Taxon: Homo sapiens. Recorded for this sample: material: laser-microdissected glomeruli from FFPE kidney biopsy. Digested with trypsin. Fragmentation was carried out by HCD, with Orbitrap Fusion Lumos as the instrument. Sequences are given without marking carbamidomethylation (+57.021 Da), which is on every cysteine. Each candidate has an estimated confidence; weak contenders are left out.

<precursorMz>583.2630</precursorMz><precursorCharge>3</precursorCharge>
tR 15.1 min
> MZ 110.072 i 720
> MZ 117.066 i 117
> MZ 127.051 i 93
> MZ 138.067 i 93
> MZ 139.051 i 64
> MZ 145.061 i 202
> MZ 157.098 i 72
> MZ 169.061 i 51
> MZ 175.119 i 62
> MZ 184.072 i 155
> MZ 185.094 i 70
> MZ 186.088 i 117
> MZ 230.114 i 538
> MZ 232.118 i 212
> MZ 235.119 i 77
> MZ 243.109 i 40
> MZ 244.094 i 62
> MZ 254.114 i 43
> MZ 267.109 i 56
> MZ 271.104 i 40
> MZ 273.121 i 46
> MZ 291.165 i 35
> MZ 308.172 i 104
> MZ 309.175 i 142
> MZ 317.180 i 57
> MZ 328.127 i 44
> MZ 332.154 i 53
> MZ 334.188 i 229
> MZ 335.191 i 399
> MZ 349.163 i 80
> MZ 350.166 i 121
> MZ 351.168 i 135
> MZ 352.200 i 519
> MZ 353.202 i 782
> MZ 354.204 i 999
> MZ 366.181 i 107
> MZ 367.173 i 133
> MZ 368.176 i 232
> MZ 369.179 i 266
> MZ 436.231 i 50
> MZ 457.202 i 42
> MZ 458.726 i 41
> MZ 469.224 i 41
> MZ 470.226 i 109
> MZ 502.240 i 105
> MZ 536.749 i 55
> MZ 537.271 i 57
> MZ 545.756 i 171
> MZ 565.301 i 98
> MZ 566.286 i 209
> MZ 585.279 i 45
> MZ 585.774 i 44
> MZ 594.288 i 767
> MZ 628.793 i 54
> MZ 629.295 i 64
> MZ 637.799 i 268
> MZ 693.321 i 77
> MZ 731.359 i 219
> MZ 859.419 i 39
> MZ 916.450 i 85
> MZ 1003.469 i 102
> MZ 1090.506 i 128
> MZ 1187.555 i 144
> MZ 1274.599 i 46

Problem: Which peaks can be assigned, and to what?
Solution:
  175.12 y1 +R
  436.23 y4 +GFG
  537.27 y5 +T
  731.36 y7 +HG
  366.18 y7(2+)
  859.42 y8 +Q
  916.45 y9 +G
  458.73 y9(2+)
  1003.47 y10 +S
  502.24 y10(2+)
  1090.51 y11 +S
  545.76 y11(2+)
  1187.56 y12 +P
  1274.60 y13 +S
  637.80 y13(2+)
  145.06 b2 +GS
  536.75 y11-H2O(2+)
  585.28 y12-H2O(2+)
  585.77 y12-NH3(2+)
  628.79 y13-H2O(2+)
  693.32 y14-NH3(2+)
  127.05 b2-H2O
  184.07 b3-H2O
  271.10 b4-H2O
  328.13 b5-H2O
  117.07 a2
  273.12 int SGQ
  457.20 int PSSGQ
  110.07 imm H
  629.30 y13-H2O(2+) M+1

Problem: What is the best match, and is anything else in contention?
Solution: GSGSGQSPSSGQHGTGFGR
Assignment confidence: 0.99
Alternatives: -

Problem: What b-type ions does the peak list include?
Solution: b2.

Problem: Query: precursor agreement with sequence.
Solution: The expected m/z is 583.2629, making the error +0.1 ppm.